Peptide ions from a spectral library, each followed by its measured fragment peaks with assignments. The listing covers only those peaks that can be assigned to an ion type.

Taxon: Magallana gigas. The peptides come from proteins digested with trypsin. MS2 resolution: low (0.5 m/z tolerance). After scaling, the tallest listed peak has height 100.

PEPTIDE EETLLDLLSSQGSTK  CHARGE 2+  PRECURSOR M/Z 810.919
392.3=13 [y4]
455.2=20 [b4-H2O]
520.3=15 [y5]
568.3=12 [b5-H2O]
607.3=46 [y6]
608.4=14 [y6 isotope]
683.4=21 [b6-H2O]
694.4=100 [y7]
695.4=34 [y7 isotope]
796.5=30 [b7-H2O]
797.4=14 [b7-H2O isotope]
801.8=40 [precursor-H2O++]
909.6=28 [b8-H2O]
910.6=19 [b8-H2O isotope]
920.5=20 [y9]
921.5=13 [y9 isotope]
927.5=38 [b8]
928.5=19 [b8 isotope]
996.6=12 [b9-H2O]
1014.5=28 [b9]
1035.5=49 [y10]
1036.6=29 [y10 isotope]
1148.6=27 [y11]
1149.6=12 [y11 isotope]
1286.7=11 [b12]
Confidence: near certain

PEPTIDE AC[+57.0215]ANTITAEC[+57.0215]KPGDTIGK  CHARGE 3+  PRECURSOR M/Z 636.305
232.2=5 [b2]
303.2=2 [b3]
418.4=3 [y4]
488.4=2 [y9++]
588.5=3 [y11++]
613.0=19 [y17+++]
614.4=3 [b6-NH3]
687.5=5 [y7]
695.6=10 [y13++]
803.1=30 [y15++]
829.8=18 [y16-H2O++]
838.7=100 [y16++]
852.6=3 [b16++]
Confidence: near certain

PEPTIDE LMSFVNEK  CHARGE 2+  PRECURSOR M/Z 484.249
217.1=19 [a2]
245.1=19 [b2]
332.2=3 [b3]
390.3=3 [y3]
461.1=2 [b4-H2O]
475.4=100 [precursor-H2O++]
578.3=2 [b5]
636.3=5 [y5]
637.4=1 [y5 isotope]
692.4=2 [b6]
705.5=2 [y6-H2O]
723.4=96 [y6]
724.4=30 [y6 isotope]
854.4=3 [y7]
855.5=1 [y7 isotope]
Confidence: near certain